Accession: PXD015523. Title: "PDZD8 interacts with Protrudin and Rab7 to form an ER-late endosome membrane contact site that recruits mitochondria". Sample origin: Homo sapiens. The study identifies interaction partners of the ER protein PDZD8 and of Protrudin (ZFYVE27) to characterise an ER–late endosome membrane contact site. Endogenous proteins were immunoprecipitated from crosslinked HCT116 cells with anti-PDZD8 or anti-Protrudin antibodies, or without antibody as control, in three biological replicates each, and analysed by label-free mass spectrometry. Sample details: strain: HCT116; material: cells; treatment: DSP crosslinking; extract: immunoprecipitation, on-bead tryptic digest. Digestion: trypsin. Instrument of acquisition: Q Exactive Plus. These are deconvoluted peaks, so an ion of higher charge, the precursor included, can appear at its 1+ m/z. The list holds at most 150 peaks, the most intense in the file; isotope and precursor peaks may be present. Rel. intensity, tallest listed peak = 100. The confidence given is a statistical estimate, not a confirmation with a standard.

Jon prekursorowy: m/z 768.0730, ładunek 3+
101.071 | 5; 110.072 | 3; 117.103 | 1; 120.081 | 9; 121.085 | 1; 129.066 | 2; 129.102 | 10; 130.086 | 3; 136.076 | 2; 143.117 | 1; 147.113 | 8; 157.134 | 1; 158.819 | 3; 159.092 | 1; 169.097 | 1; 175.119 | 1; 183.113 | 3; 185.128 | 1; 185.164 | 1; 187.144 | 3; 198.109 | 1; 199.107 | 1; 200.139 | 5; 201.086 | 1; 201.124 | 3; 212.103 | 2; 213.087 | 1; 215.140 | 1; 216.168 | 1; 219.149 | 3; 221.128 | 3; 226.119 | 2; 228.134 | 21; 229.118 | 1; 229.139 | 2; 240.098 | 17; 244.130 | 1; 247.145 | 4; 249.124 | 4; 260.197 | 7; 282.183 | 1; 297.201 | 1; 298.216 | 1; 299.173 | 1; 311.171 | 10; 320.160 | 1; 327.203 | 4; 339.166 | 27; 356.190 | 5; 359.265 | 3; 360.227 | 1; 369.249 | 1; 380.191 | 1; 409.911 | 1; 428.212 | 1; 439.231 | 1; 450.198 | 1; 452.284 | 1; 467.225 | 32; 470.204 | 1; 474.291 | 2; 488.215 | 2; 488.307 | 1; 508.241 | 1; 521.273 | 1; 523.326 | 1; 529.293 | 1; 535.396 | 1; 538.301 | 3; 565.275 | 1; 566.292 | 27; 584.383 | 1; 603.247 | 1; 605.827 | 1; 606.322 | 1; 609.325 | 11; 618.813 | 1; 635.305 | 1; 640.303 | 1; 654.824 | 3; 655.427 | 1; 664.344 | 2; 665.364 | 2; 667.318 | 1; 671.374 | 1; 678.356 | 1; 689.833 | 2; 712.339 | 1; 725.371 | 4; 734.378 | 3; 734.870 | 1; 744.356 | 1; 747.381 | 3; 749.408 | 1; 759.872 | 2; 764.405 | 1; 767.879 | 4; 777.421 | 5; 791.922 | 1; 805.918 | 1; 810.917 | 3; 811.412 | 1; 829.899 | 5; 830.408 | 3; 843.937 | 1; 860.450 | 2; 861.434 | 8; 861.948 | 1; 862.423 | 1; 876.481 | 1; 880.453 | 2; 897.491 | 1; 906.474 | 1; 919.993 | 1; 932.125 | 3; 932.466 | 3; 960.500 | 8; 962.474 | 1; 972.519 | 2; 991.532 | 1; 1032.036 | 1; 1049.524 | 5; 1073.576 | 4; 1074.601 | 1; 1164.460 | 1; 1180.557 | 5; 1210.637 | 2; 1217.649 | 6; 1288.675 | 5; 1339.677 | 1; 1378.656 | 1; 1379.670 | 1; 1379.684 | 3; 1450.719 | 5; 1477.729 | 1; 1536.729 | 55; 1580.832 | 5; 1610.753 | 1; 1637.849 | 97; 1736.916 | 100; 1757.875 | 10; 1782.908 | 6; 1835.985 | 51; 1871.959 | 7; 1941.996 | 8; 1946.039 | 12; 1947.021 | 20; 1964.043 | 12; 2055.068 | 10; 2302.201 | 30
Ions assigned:
y16: 1736.916
y15: 1637.849
y17: 1835.985
b4: 467.225
precursor: 2302.201
b5: 566.292
b3: 339.166
internal QV: 228.134
y18-NH3: 1947.021
b2: 240.098
y18-H2O: 1946.039
y18: 1964.043
y1-H2O: 129.102
a3: 311.171
y8: 861.434
y9: 960.500
y1: 147.113
y2: 260.197
y13-NH3: 1450.719
internal QV-CO: 200.139
y14: 1580.832
immonium Q: 101.071
internal QVQ: 356.190
y13-H2O++: 725.371
internal VQV: 327.203
y10: 1073.576
y1-NH3: 130.086
a5: 538.301
y15-NH3++: 810.917
y13++: 734.378
immonium H: 110.072
y7: 747.381
y3: 359.265
y16-NH3++: 860.450
y11: 1210.637
b6: 665.364
internal QV isotope: 229.139
a2: 212.103
y4: 474.291
a4: 439.231
y15-NH3++ isotope: 811.412
y12: 1339.677
internal VVGL: 369.249
internal GLQ: 299.173
b4-NH3: 450.198
y11++: 605.827
internal GLQE: 428.212
internal EHL: 380.191
Peptide matches:
1. [-17.0265]-QQVQVVGLQEHLVNSADDVIK (prob. 0.99)
PTMs: cyclisation to pyroglutamate on the N-terminus
Molecular formula: C100H164N28O34
Theoretical neutral mass: 2301.1965 Da
Error: +0.3 ppm
Cleavages seen: 17 of 20
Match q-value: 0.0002
Organism: Homo sapiens
Observed mass: 2301.197 Da
Order not shown by the fragments: Q1-Q2, S15-D17